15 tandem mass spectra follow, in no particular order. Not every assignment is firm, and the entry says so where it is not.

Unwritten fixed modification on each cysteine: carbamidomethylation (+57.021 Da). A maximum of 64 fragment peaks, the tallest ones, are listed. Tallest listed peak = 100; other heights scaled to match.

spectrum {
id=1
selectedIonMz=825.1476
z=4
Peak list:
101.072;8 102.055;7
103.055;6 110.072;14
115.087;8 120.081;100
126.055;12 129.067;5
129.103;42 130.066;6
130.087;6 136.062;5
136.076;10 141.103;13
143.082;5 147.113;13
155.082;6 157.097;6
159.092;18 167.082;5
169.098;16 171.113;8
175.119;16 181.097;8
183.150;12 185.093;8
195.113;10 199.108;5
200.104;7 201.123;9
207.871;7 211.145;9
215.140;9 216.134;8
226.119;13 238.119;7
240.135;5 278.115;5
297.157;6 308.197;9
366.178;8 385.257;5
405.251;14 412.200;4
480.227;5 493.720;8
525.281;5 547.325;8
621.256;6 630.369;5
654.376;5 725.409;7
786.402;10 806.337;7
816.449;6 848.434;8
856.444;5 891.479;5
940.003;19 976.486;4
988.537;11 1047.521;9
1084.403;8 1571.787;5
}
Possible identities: {"AGPAS[Phospho]PGNDGPTFAPPPLPAGWIAQWDNASKK as its M+2 isotope": "likely, 70%", "AGPASPGNDGPT[Phospho]FAPPPLPAGWIAQWDNASKK as its M+2 isotope": "long shot, 15%"}
Too few site-determining ions to place the modification firmly.
Fragment ions under the best match:
101.07: a2
120.08: F immonium
129.07: b2
129.10: y1-H2O
130.09: y1-NH3
141.10: PA-CO internal
147.11: y1
155.08: GP internal
159.09: W immonium
169.10: PA internal
171.11: PT-CO internal
181.10: PT-H2O internal
183.15: PL-CO internal
195.11: PP internal
199.11: PT internal
200.10: AQ internal
211.15: PL internal
216.13: SK internal
226.12: b3
297.16: b4
308.20: PPL internal
366.18: b5-H3PO4
405.25: PPPL internal
412.20: PAGW internal
480.23: y8-NH3(2+)
525.28: PAGWI internal
547.33: y5
786.40: y14(2+)
806.34: b10-H3PO4
848.43: y7
891.48: y16(2+)
940.00: y17(2+)
976.49: y8
988.54: y18(2+)
1047.52: y9
1084.40: b12-H2O
1571.79: y14

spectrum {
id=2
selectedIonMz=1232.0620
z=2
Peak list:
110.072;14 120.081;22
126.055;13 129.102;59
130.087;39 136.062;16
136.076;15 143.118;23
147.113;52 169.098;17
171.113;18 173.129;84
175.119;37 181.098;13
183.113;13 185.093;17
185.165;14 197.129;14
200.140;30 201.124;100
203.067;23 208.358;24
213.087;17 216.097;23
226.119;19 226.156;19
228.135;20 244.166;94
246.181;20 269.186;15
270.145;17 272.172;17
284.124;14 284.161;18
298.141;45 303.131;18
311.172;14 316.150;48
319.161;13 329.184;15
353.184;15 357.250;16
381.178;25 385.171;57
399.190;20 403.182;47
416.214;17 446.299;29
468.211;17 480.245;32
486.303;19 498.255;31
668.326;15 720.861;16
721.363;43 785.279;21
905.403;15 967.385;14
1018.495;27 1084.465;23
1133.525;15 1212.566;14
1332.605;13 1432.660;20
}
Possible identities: {"TVDSLSTNITTPDLS[Phospho]DCDSLVK as its M+2 isotope": "very likely, 85%"}
Fragment ions:
129.10: y1-H2O
130.09: y1-NH3
147.11: y1
173.13: a2
183.11: b2-H2O
185.09: PD-CO internal
200.14: NI-CO internal
201.12: b2
203.07: DS internal
213.09: PD internal
216.10: TN internal
228.14: NI internal
246.18: y2
298.14: b3-H2O
303.13: STN internal
311.17: TNI-H2O internal
316.15: b3
329.18: TNI internal
385.17: b4-H2O
403.18: b4
416.21: LSTN internal
446.30: y4
498.26: b5-H2O
721.36: y6
905.40: y8-H3PO4
1018.50: y9-H3PO4
1133.53: y10-H3PO4
1432.66: y13-H3PO4

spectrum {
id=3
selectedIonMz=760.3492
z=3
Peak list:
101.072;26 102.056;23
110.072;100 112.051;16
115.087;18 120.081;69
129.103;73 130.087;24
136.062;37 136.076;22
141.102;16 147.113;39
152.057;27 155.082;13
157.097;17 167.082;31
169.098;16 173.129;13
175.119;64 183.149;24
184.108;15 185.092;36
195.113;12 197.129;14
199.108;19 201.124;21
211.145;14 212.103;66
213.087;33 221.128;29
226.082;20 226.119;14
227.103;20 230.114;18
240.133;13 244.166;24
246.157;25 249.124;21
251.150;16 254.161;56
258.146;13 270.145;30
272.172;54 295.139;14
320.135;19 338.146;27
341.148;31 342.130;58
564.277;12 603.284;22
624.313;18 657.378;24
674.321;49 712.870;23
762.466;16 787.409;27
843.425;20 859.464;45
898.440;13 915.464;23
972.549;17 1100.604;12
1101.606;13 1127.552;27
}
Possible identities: {"TFLS[Phospho]SDPLPNPDQLANNEAR": "toss-up, 45%", "TFLSS[Phospho]DPLPNPDQLANNEAR": "toss-up, 40%"}
Too few site-determining ions to place the modification firmly.
Fragment ions under the best match:
101.07: Q immonium
102.06: E immonium
120.08: F immonium
175.12: y1
221.13: a2
246.16: y2
249.12: b2
341.15: PDQ internal
564.28: y10(2+)
603.28: y5
674.32: y6
787.41: y7
843.43: b8-H3PO4
898.44: y8-NH3
915.46: y8
1127.55: y10

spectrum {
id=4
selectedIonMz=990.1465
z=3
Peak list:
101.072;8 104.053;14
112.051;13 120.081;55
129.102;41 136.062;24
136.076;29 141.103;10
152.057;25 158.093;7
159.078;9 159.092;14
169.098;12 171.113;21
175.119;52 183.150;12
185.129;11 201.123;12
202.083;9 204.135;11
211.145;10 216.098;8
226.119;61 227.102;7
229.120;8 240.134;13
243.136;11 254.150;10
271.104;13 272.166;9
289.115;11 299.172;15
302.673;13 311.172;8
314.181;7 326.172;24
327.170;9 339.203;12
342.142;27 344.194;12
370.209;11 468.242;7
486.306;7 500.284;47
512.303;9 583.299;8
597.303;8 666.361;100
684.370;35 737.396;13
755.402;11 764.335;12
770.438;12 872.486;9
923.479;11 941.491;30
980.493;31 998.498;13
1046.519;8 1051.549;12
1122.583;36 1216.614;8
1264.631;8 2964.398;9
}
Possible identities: {"SNSALGASMVMTGIIAGSVAAGWAPS[Phospho]PVER as its M+1 isotope": "very likely, 90%"}
Fragment ions:
104.05: M immonium
158.09: y1-NH3
159.09: W immonium
175.12: y1
202.08: b2
216.10: GAS internal
271.10: b3-H2O
289.12: b3
299.17: VAAG internal
326.17: PVE internal
342.14: b4-H2O
500.28: y4
666.36: y6-H3PO4
737.40: y7-H3PO4
764.34: y6
923.48: y8-H3PO4
980.49: y9-H3PO4

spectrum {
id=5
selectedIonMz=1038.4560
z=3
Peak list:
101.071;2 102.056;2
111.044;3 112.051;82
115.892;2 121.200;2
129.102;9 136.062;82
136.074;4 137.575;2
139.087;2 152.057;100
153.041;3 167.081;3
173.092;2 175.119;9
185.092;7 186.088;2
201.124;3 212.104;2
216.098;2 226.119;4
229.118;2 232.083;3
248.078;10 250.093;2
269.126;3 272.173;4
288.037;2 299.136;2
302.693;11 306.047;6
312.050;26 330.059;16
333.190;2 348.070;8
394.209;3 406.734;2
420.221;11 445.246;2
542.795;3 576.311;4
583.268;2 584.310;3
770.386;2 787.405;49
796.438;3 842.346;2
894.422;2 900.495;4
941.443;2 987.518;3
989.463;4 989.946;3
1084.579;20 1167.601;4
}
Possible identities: {"SSGSPSNNQNSNGQSQSNAT[Phospho]PSLPNGVSGTR as its M+2 isotope": "likely, 80%"}
Fragment ions:
101.07: Q immonium
175.12: y1
269.13: PNG internal
299.14: PSN internal
333.19: y3
394.21: y8(2+)
420.22: y4
542.80: y11(2+)
576.31: y6
584.31: y12-H3PO4(2+)
770.39: y8-NH3
787.41: y8
900.50: y9
987.52: y10
1084.58: y11
1167.60: y12-H3PO4

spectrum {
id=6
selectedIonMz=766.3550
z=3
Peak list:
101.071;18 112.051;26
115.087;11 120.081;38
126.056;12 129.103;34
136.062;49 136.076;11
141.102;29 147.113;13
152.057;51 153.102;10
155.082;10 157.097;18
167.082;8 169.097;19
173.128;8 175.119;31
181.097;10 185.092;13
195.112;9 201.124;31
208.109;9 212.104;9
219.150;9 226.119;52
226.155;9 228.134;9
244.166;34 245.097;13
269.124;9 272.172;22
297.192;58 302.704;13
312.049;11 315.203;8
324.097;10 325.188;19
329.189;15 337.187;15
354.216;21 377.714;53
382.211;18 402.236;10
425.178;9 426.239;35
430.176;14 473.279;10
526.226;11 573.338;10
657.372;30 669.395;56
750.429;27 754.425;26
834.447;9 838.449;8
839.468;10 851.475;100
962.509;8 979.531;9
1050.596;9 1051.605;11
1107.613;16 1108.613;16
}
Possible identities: {"SSTGQT[Phospho]PM[Oxidation]GQFVQPPPSAGGLR as its M+1 isotope": "toss-up, 50%", "S[Phospho]STGQTPM[Oxidation]GQFVQPPPSAGGLR as its M+1 isotope": "long shot, 20%", "SS[Phospho]TGQTPM[Oxidation]GQFVQPPPSAGGLR as its M+1 isotope": "long shot, 10%", "SST[Phospho]GQTPM[Oxidation]GQFVQPPPSAGGLR as its M+1 isotope": "long shot, 5%"}
Too few site-determining ions to place the modification firmly.
Fragment ions under the best match:
101.07: Q immonium
120.08: F immonium
175.12: y1
228.13: GGL internal
325.19: VQP internal
329.19: y7(2+)
377.71: y8(2+)
426.24: y9(2+)
430.18: PM[Oxidation]GQ internal
473.28: y5
657.37: y7
754.43: y8
834.45: y9-NH3
851.48: y9
962.51: y10-NH3
979.53: y10

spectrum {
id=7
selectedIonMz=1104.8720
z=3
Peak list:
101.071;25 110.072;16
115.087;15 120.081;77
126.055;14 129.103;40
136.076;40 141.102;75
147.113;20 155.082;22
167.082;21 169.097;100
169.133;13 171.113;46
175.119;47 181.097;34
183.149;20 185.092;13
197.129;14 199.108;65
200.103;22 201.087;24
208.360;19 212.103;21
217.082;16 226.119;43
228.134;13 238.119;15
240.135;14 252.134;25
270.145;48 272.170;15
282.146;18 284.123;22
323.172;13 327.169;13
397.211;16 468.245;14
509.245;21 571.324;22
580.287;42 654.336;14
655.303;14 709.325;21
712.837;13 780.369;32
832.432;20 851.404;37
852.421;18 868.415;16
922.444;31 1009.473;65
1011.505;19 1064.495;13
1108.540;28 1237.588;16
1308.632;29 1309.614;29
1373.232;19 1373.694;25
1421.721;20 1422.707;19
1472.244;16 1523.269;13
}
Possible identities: {"APTPTPTQTLTGRSS[Phospho]AEIIAEVSAAAEAGGYGR as its M+2 isotope": "long shot, 25%", "APTPTPTQT[Phospho]LTGRSSAEIIAEVSAAAEAGGYGR as its M+2 isotope": "long shot, 20%", "APTPTPTQTLTGRS[Phospho]SAEIIAEVSAAAEAGGYGR as its M+2 isotope": "long shot, 20%", "APTPTPTQTLT[Phospho]GRSSAEIIAEVSAAAEAGGYGR as its M+2 isotope": "long shot, 15%"}
Too few site-determining ions to place the modification firmly.
Fragment ions under the best match:
101.07: Q immonium
136.08: Y immonium
141.10: a2
169.10: b2
171.11: PT-CO internal
175.12: y1
181.10: PT-H2O internal
199.11: PT internal
201.09: AE internal
252.13: b3-H2O
270.15: b3
327.17: PTQ internal
397.21: PTPT internal
468.25: b5
509.25: y5
580.29: y6
709.33: y7
780.37: y8
832.43: y17(2+)
851.40: y9
922.44: y10
1009.47: y11
1064.50: y21-NH3(2+)
1108.54: y12
1237.59: y13
1308.63: y14
1421.72: y15
1472.24: y30-H3PO4(2+)

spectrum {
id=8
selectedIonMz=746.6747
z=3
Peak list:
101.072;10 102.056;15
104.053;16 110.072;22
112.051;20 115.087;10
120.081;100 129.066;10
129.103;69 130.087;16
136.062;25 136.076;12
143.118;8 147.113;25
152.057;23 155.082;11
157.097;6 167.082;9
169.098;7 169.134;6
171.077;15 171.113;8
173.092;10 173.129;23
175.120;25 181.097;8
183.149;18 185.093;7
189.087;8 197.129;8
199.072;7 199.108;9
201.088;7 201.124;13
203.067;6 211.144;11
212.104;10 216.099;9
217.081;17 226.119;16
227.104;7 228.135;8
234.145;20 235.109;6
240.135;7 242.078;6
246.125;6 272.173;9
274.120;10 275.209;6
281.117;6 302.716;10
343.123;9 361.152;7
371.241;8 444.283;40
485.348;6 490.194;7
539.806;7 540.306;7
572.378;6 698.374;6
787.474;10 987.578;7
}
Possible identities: {"TDSGFMSIS[Phospho]DESLNTKPLSK as its M+1 isotope": "long shot, 35%", "TDS[Phospho]GFMSISDESLNTKPLSK as its M+1 isotope": "long shot, 25%", "TDSGFMS[Phospho]ISDESLNTKPLSK as its M+1 isotope": "long shot, 20%", "TDSGFMSISDES[Phospho]LNTKPLSK as its M+1 isotope": "long shot, 5%"}
Too few site-determining ions to place the modification firmly.
Fragment ions under the best match:
102.06: E immonium
104.05: M immonium
120.08: F immonium
129.10: y1-H2O
130.09: y1-NH3
147.11: y1
189.09: a2
199.07: b2-H2O
217.08: b2
234.15: y2
343.12: b4-H2O
444.28: y4
490.19: b5-H2O
572.38: y5
787.47: y7
987.58: y9

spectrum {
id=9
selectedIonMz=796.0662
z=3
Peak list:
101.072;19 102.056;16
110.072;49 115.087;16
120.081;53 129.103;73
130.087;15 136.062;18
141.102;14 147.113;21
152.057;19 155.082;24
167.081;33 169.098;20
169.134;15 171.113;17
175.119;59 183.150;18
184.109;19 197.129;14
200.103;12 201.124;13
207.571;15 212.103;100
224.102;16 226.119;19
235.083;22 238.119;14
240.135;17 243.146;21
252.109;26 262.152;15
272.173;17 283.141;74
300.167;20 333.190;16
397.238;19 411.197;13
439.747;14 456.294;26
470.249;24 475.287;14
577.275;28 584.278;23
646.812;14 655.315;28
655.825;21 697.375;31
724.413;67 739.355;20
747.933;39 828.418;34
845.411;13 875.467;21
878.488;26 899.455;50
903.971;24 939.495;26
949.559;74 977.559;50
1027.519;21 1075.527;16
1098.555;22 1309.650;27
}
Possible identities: {"RLSQVAS[Phospho]PGVPNAQAMLNHASR as its M+2 isotope": "very likely, 85%", "RLS[Phospho]QVASPGVPNAQAMLNHASR as its M+2 isotope": "long shot, 10%"}
Too few site-determining ions to place the modification firmly.
Fragment ions under the best match:
101.07: Q immonium
110.07: H immonium
175.12: y1
243.15: b4(2+)
262.15: y2
283.14: PNA internal
333.19: y3
411.20: PNAQ internal
439.75: b9-H3PO4(2+)
470.25: y4
646.81: y12-NH3(2+)
697.38: y6
724.41: b7-H3PO4
828.42: y7
878.49: b9-H3PO4
899.46: y8
977.56: b10-H3PO4
1027.52: y9
1075.53: b10
1098.56: y10
1309.65: y12

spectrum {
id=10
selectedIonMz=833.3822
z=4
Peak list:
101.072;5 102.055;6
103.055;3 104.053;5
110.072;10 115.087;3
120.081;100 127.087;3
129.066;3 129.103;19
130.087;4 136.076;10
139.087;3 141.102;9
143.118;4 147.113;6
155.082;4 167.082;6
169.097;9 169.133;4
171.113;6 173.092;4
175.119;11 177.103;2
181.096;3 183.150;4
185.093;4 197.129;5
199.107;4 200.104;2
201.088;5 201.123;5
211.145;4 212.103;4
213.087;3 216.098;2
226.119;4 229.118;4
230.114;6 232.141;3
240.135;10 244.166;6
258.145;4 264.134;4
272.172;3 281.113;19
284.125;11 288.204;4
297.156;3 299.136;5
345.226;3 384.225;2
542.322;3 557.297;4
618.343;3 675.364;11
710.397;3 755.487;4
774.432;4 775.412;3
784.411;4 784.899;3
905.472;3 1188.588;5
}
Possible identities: {"GPPTHDENGEEIQTQNIS[Phospho]IPADMVGCIIGR as its M+2 isotope": "likely, 70%", "GPPTHDENGEEIQT[Phospho]QNISIPADMVGCIIGR as its M+2 isotope": "long shot, 15%", "GPPT[Phospho]HDENGEEIQTQNISIPADMVGCIIGR as its M+2 isotope": "long shot, 5%"}
Too few site-determining ions to place the modification firmly.
Fragment ions under the best match:
101.07: Q immonium
102.06: E immonium
104.05: M immonium
110.07: H immonium
127.09: a2
155.08: b2
175.12: y1
232.14: y2
345.23: y3
618.34: y5
675.36: y6
774.43: y7
905.47: y8
1188.59: y11

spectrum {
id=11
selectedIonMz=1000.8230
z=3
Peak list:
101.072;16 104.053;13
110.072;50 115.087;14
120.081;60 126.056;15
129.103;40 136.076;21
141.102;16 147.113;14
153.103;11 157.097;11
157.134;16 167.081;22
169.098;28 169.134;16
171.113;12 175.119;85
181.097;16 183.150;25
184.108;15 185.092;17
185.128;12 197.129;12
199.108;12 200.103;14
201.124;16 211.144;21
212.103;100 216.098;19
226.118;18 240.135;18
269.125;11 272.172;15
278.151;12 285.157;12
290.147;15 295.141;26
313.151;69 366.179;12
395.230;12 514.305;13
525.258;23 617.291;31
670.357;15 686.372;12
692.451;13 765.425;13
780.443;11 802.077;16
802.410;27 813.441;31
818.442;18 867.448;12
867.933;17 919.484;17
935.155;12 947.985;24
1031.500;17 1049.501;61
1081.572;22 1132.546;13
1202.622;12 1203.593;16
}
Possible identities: {"LAPNTPPSLFQPAPSHIT[Phospho]PPHTPTEDR as its M+2 isotope": "toss-up, 55%"}
Fragment ions:
101.07: Q immonium
110.07: H immonium
120.08: F immonium
157.13: a2
175.12: y1
185.13: b2
290.15: y2
295.14: PNT-H2O internal
313.15: PNT internal
395.23: PPSL internal
525.26: y9(2+)
617.29: y5
670.36: PPSLFQ internal
867.93: y16-H3PO4(2+)
1031.50: y9-H2O
1049.50: y9
1132.55: y10-H3PO4
1202.62: y22-H3PO4(2+)

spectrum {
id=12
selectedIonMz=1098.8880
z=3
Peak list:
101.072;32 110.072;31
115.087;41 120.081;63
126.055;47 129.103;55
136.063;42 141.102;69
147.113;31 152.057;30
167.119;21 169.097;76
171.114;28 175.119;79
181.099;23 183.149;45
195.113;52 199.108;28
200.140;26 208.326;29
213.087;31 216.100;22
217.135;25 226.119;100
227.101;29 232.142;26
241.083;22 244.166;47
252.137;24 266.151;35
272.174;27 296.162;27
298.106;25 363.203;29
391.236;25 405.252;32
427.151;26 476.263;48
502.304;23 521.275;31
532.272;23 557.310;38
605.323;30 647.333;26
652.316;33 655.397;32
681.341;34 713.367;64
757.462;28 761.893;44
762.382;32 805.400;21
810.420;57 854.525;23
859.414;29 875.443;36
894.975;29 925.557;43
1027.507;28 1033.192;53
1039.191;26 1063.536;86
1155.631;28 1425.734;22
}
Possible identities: {"APPPPLPALAPPTPQMPPPPVS[Phospho]PPTSPGASHGR as its M+1 isotope": "very likely, 85%"}
Fragment ions:
101.07: Q immonium
110.07: H immonium
141.10: a2
169.10: b2
175.12: y1
216.10: GAS internal
226.12: PGA internal
232.14: y2
266.15: b3
296.16: PPT internal
363.20: b4
391.24: PPPV internal
405.25: PPPL internal
502.30: PPPPL internal
521.28: PPTPQ internal
532.27: y11(2+)
652.32: PPTPQM internal
681.34: y7
713.37: y15-H3PO4(2+)
761.89: y16-H3PO4(2+)
810.42: y17-H3PO4(2+)
854.53: b9
859.41: y17(2+)
925.56: b10
1063.54: y11
1425.73: y15-H3PO4

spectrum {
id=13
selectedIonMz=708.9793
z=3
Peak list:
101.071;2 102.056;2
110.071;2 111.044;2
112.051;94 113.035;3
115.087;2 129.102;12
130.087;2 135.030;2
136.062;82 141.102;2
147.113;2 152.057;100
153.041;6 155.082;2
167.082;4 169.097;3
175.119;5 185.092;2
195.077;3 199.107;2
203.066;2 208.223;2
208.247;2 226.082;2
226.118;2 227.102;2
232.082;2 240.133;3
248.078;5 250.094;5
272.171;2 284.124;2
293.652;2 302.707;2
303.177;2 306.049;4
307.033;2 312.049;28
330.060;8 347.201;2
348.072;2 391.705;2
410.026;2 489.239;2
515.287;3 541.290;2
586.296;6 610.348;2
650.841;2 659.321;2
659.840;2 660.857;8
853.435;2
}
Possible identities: none found

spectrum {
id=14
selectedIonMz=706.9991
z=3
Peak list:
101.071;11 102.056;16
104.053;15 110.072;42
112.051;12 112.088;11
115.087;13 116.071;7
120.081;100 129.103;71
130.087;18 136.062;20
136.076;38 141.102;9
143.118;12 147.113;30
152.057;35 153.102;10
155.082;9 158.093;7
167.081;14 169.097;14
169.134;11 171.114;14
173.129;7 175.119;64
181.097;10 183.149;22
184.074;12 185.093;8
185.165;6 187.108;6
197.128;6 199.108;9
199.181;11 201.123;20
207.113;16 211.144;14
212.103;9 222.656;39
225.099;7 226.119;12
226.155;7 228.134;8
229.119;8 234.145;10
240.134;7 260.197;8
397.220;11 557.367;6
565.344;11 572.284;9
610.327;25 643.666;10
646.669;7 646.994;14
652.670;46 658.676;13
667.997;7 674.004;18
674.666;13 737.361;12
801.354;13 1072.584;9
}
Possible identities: {"M[Oxidation]PTRTES[Phospho]PLSEFSDLRR as its M+1 isotope": "long shot, 30%", "M[Oxidation]PT[Phospho]RTESPLSEFSDLRR as its M+1 isotope": "long shot, 10%", "M[Oxidation]PTRT[Phospho]ESPLSEFSDLRR as its M+1 isotope": "long shot, 5%"}
Too few site-determining ions to place the modification firmly.
Fragment ions under the best match:
102.06: E immonium
104.05: M immonium
112.09: R-NH3 immonium
120.08: F immonium
158.09: y1-NH3
175.12: y1
181.10: b2-CH4SO
222.66: y3(2+)
397.22: y6(2+)
610.33: y10(2+)
674.00: parent-H3PO4(3+)
801.35: b7-H3PO4

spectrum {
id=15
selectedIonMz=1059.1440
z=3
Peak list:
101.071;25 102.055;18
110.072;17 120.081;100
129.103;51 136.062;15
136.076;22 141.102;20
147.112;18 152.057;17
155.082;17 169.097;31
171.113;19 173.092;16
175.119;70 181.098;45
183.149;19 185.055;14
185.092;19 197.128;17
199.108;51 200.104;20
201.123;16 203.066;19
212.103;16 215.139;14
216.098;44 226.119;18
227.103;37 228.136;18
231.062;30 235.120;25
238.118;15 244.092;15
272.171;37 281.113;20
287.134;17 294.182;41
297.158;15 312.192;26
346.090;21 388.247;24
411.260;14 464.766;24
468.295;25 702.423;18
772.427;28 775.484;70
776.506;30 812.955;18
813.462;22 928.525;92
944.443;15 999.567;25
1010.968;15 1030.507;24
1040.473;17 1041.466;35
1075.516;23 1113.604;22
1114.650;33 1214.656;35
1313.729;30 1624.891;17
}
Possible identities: {"DDDSDS[Phospho]MTSSSVELPTIVTNAPEAASGLKR as its M+2 isotope": "long shot, 25%", "DDDSDSMTS[Phospho]SSVELPTIVTNAPEAASGLKR as its M+2 isotope": "long shot, 15%", "DDDSDSMTSS[Phospho]SVELPTIVTNAPEAASGLKR as its M+2 isotope": "long shot, 15%", "DDDSDSMT[Phospho]SSSVELPTIVTNAPEAASGLKR as its M+2 isotope": "long shot, 10%"}
Too few site-determining ions to place the modification firmly.
Fragment ions under the best match:
102.06: E immonium
175.12: y1
203.07: a2
216.10: ASG internal
231.06: b2
272.17: y5-NH3(2+)
287.13: TNA internal
294.18: LPT-H2O internal
312.19: LPT internal
346.09: b3
411.26: PTIV internal
464.77: y9(2+)
702.42: y7
812.96: y16(2+)
813.46: y8-H2O
928.53: y9
999.57: y10
1113.60: y11
1214.66: y12
1313.73: y13
1624.89: y16

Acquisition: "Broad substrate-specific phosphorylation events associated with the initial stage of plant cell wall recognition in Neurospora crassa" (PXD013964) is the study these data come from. Material from Neurospora crassa was analysed. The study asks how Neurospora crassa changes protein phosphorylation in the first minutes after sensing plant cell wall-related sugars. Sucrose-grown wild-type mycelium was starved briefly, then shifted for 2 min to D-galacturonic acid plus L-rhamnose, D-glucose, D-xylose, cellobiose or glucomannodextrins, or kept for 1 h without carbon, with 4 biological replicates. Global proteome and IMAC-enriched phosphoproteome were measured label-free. Proteins were cut into peptides with trypsin. Tandem mass spectra were obtained on Q Exactive.